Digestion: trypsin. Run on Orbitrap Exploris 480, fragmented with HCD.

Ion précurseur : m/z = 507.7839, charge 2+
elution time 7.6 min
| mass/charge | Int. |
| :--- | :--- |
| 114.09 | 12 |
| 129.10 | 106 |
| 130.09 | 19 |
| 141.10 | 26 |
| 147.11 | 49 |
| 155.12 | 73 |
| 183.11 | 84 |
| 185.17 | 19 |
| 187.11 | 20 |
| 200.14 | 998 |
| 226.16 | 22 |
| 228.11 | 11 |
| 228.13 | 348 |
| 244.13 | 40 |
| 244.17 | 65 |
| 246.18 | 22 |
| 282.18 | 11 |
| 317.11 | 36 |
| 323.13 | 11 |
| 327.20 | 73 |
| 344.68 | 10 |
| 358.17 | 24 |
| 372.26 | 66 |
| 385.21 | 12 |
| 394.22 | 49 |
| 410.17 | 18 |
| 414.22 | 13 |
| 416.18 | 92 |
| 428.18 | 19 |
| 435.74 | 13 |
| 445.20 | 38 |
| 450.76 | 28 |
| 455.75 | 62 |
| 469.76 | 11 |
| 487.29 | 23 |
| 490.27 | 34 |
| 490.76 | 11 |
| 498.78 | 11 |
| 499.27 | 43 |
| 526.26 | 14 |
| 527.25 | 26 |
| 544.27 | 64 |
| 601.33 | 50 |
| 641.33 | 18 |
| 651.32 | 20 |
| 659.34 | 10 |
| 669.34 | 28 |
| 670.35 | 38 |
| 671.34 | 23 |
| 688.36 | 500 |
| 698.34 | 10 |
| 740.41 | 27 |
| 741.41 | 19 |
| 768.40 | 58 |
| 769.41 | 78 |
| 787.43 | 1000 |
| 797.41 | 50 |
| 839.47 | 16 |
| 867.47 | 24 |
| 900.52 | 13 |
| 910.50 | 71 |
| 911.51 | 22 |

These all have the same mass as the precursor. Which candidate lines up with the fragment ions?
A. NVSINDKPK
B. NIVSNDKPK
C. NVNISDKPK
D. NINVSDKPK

The answer is B. Matching the b and y ions to the spectrum gives 7 for A, 13 for B, 6 for C and 9 for D.

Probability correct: 99%
Assignments: 787.43 -> y7; 200.14 -> a2; 688.36 -> y6; 228.13 -> b2; 129.10 -> y1-H2O; 416.18 -> internal VSND; 327.20 -> b3; 372.26 -> y3; 244.17 -> y2; 601.33 -> y5; 394.22 -> y7 2+; 147.11 -> y1; 499.27 -> precursor-NH3 2+; 244.13 -> internal DK; 445.20 -> internal SNDK; 670.35 -> y6-H2O; 317.11 -> internal SND; 450.76 -> y8 2+; 358.17 -> internal NDK; 487.29 -> y4; 671.34 -> y6-NH3; 226.16 -> y2-H2O; 187.11 -> internal VS; 130.09 -> y1-NH3; 900.52 -> y8; 385.21 -> y7-H2O 2+; 498.78 -> precursor-H2O 2+; 344.68 -> y6 2+